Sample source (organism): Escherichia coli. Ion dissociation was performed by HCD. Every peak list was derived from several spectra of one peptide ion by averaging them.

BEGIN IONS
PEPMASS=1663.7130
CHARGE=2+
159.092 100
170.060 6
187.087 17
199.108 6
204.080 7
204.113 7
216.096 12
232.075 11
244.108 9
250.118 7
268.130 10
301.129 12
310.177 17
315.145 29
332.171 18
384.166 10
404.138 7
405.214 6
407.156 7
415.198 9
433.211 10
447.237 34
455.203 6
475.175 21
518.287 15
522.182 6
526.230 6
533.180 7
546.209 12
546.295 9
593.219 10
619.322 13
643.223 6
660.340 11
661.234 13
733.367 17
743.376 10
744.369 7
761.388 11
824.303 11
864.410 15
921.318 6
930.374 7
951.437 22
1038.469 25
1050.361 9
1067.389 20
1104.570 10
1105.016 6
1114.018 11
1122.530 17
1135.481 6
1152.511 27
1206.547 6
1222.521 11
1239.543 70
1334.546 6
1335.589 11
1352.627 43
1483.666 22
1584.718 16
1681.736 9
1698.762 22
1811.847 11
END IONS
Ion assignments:
310.177  y2 +YK
447.237  y3 +H
619.322  y5 +TA
733.367  y6 +N
864.410  y7 +M
951.437  y8 +S
1038.469  y9 +S
1152.511  y10 +N
1239.543  y11 +S
1352.627  y12 +L
1483.666  y13 +M
1584.718  y14 +T
1698.762  y15 +N
1811.847  y16 +L
315.145  b3 +AGW
475.175  b4 +C[+57.0215]
546.209  b5 +A
661.234  b6 +D
824.303  b7 +Y
1067.389  b9 +NE
1135.481  y10-NH3
1222.521  y11-NH3
1335.589  y12-NH3
1681.736  y15-NH3
643.223  b6-H2O
921.318  b8-NH3
1050.361  b9-NH3
204.080  int(C[+57.0215]A-CO)
216.096  int(NT)
232.075  int(C[+57.0215]A)
244.108  int(GW)
301.129  int(HY)
404.138  int(GWC[+57.0215])
407.156  int(YNE)
433.211  int(TMLS)
522.182  int(DYNE)
533.180  int(WC[+57.0215]AD)
159.092  Imm-W
Candidates, best first:
- AGWC[+57.0215]ADYNEP[+15.9949]TSFLNTMLSNSSMNTAHYK | 98%
Molecular formula: C142H208N38O49S3
Share of listed intensity explained: 74%
Bond coverage: 20 of 28
Order not fixed by the main ion series: A1-W3, N8-E9, P10-F13, T25-A26, Y28-K29